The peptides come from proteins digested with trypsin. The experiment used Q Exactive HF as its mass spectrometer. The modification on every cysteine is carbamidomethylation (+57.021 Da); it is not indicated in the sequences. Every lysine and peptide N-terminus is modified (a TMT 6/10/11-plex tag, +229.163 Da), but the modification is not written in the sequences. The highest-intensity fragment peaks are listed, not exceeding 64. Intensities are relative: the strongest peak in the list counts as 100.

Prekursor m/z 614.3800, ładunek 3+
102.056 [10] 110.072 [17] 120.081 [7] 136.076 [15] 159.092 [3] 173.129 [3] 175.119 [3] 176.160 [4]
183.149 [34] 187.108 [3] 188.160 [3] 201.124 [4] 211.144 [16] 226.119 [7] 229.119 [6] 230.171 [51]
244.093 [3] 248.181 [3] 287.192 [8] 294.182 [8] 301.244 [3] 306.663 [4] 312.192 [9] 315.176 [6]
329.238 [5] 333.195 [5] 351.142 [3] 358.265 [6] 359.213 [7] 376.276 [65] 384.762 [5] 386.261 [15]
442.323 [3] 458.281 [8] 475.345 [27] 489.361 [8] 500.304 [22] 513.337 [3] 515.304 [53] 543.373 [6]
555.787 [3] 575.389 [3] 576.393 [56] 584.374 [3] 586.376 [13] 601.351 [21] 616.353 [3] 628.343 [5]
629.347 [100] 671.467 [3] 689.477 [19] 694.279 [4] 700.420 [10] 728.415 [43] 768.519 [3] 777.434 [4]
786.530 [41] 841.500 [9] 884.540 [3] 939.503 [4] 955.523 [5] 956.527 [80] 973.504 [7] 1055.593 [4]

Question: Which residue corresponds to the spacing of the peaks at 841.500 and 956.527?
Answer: A gap of 115.027 fits aspartate (D), residue mass 115.027.

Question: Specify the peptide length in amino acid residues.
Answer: It has 13 residues.

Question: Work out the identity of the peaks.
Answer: 102.056 is imm. E, 173.129 is internal-TV-CO, 183.149 is internal-PL-CO, 201.124 is internal-TV, 211.144 is internal-PL, 229.119 is internal-EV, 230.171 is intact tag, 244.093 is internal-NE, 287.192 is b1, 294.182 is internal-PLT-H2O, 312.192 is internal-PLT, 358.265 is a2, 376.276 is y1, 384.762 is y5-H2O++, 386.261 is b2, 475.345 is y2, 500.304 is b3, 576.393 is y3, 601.351 is a4, 629.347 is b4, 671.467 is y4-H2O, 689.477 is y4, 700.420 is a5, 728.415 is b5, 768.519 is y5-H2O, 786.530 is y5, 841.500 is b6, 939.503 is b7-NH3, 956.527 is b7, 1055.593 is b8

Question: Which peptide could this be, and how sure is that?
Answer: GVNEVLDVPLTVK, probability 0.99

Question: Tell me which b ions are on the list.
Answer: b1, b2, b3, b4, b5, b6, b7 and b8.